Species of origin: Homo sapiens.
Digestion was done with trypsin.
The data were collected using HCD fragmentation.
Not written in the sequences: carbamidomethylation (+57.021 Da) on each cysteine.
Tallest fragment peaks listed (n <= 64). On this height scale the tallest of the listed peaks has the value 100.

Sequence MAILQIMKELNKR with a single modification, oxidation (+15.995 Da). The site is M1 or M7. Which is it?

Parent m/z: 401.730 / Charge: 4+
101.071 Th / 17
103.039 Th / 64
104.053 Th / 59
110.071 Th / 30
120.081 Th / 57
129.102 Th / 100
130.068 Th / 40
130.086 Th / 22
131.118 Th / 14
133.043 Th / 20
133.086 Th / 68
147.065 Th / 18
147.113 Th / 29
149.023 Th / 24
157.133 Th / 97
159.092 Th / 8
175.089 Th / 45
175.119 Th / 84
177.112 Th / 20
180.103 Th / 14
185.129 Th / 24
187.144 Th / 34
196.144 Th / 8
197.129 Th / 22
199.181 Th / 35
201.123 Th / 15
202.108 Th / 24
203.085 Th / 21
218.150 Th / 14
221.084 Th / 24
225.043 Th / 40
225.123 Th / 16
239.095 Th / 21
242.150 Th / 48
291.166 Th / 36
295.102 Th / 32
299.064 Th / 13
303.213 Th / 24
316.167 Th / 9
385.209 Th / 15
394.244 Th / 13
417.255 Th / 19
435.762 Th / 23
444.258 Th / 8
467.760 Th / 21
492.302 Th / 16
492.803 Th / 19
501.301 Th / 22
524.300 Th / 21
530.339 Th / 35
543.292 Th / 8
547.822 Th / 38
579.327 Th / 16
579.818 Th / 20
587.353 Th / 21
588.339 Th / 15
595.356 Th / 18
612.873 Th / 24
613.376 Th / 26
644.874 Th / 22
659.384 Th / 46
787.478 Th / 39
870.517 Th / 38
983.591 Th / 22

The signal assigned to b2 at 203.085, y8²⁺ at 524.300 and y10²⁺ at 644.874 is compatible with M7 and not with M1. Site: M7. Peptide: MAILQIM[Oxidation]KELNKR.

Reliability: firm, 99%
Fragment assignments:
Q immonium	101.071
M immonium	104.053
a2	175.089
y1	175.119
b2	203.085
y2	303.213
b3	316.167
y6²⁺	394.244
y3	417.255
y7-CH4SO²⁺	435.762
y7²⁺	467.760
y8-CH4SO²⁺	492.302
y8-CH4SO²⁺ M+1	492.803
y8²⁺	524.300
y4	530.339
y9-H2O²⁺	579.327
y9-NH3²⁺	579.818
y9²⁺	588.339
y10-CH4SO²⁺	612.873
y10-CH4SO²⁺ M+1	613.376
y10²⁺	644.874
y5	659.384
y6	787.478
y7-CH4SO	870.517